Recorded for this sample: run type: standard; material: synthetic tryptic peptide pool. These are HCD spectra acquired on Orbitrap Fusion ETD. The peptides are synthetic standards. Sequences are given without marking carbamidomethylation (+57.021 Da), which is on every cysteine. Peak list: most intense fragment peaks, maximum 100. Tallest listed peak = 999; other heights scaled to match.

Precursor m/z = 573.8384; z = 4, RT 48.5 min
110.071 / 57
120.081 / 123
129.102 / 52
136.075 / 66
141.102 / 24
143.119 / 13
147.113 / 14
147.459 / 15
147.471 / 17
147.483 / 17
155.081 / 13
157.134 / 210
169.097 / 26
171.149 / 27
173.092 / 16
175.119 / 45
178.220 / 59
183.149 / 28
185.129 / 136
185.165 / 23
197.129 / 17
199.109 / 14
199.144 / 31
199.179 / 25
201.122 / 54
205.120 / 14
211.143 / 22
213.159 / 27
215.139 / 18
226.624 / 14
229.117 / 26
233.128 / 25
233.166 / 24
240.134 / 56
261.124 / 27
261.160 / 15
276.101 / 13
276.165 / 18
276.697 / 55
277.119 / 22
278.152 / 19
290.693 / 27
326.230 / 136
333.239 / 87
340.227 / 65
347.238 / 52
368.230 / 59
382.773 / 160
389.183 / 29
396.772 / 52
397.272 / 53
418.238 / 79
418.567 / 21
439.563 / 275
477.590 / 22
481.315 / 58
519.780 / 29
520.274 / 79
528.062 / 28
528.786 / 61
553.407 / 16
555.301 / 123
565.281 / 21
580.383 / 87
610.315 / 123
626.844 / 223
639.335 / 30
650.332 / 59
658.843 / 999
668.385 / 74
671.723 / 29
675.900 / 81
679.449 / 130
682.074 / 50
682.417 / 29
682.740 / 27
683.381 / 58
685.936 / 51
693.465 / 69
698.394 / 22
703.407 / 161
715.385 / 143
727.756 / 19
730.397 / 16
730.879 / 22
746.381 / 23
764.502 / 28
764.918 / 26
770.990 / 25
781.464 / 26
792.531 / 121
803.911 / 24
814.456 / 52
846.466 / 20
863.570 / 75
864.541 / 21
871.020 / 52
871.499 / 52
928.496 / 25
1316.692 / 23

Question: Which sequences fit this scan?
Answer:
* AIPAAKLVVLPYQM[Oxidation]LLHAATR (99%)

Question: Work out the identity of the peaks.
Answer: imm. H (110.07) | imm. Y (136.08) | internal PA-CO (141.10) | internal AT-H2O (155.08) | a2+ (157.13) | internal PA (169.10) | internal VV-CO (171.15) | internal AT (173.09) | y1+ (175.12) | internal IP-CO (183.15) | b2+ (185.13) | internal LV-CO (185.17) | internal VV (199.14) | internal IP (211.14) | internal LV (213.16) | internal PY-CO (233.13) | internal PAA (240.13) | internal PY (261.12) | y7+++ (261.16) | internal QM[Oxidation] (276.10) | y2+ (276.17) | y5++ (278.15) | internal PAAK (368.23) | internal PYQ (389.18) | y4+ (418.24) | y11+++ (439.56) | internal PAAKL (481.32) | y9-H2O++ (519.78) | y9-NH3++ (520.27) | y9++ (528.79) | y5+ (555.30) | internal PAAKLV (580.38) | y10++ (610.32) | y11-CH4SO++ (626.84) | y11-NH3++ (650.33) | y11++ (658.84) | y6+ (668.39) | y12-CH4SO++ (683.38) | y19+++ (703.41) | y12++ (715.39) | b8+ (764.50) | y13++ (764.92) | y7+ (781.46) | y14++ (814.46) | b9+ (863.57) | y8+ (928.50) | y11+ (1316.69)

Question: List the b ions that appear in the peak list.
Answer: b2, b8 and b9.